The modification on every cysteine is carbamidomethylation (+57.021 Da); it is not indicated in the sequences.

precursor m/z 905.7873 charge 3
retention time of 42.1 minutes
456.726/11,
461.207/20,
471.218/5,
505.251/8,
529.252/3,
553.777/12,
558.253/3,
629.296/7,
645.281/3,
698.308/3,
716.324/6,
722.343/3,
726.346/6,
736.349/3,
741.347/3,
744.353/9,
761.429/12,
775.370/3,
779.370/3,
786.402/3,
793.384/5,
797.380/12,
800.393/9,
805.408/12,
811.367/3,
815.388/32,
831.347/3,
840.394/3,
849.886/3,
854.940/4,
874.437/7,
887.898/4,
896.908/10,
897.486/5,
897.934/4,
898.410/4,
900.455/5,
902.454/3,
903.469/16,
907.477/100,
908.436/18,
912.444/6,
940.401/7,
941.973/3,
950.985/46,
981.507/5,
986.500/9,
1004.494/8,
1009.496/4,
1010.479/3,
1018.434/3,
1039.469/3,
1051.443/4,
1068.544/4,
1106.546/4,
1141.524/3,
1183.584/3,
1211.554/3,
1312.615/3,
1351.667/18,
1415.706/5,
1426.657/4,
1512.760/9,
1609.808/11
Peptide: VDAGGASSVAPPPPPPTNVESGGEEVAVK
Confidence: probable
Modified residues: none
Theoretical neutral mass: 2714.3399 Da
Precursor error: +0.1 ppm
Matched intensity: 35%
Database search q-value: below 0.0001
Identified fragments:
456.726/11 (?),
461.207/20 (?),
471.218/5 (b6+),
505.251/8 (?),
529.252/3 (?),
553.777/12 (?),
558.253/3 (b7+),
629.296/7 (?),
645.281/3 (b8+),
698.308/3 (?),
716.324/6 (?),
722.343/3 (?),
726.346/6 (b9-H2O+),
736.349/3 (?),
741.347/3 (?),
744.353/9 (b9+),
761.429/12 (?),
775.370/3 (?),
779.370/3 (?),
786.402/3 (?),
793.384/5 (?),
797.380/12 (b10-H2O+),
800.393/9 (?),
805.408/12 (y16++),
811.367/3 (?),
815.388/32 (b10+),
831.347/3 (?),
840.394/3 (?),
849.886/3 (?),
854.940/4 (?),
874.437/7 (?),
887.898/4 (?),
896.908/10 (?),
897.486/5 (?),
897.934/4 (?),
898.410/4 (?),
900.455/5 (?),
902.454/3 (y18++),
903.469/16 (?),
907.477/100 (?),
908.436/18 (?),
912.444/6 (b11+),
940.401/7 (?),
941.973/3 (y19-H2O++),
950.985/46 (y19++),
981.507/5 (a12+),
986.500/9 (y20++),
1004.494/8 (y10+),
1009.496/4 (b12+),
1010.479/3 (?),
1018.434/3 (?),
1039.469/3 (?),
1051.443/4 (?),
1068.544/4 (?),
1106.546/4 (b13+),
1141.524/3 (?),
1183.584/3 (?),
1211.554/3 (?),
1312.615/3 (?),
1351.667/18 (?),
1415.706/5 (y14+),
1426.657/4 (?),
1512.760/9 (y15+),
1609.808/11 (y16+)
Likely co-fragmented peptide: LAEM(ox)PADSGYPAYLAAR (2+, m/z 906.44): 461.21 is b4+, 629.30 is b6+, 761.43 is y7+, 1051.44 is b10+, 1068.54 is y10+, 1351.67 is y13+

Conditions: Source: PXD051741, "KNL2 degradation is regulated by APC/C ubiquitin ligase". Species: Arabidopsis thaliana. Experimental condition: extract: IgG bead affinity purification, in-gel tryptic digest. The sample was digested using trypsin. The peptides were measured on maXis.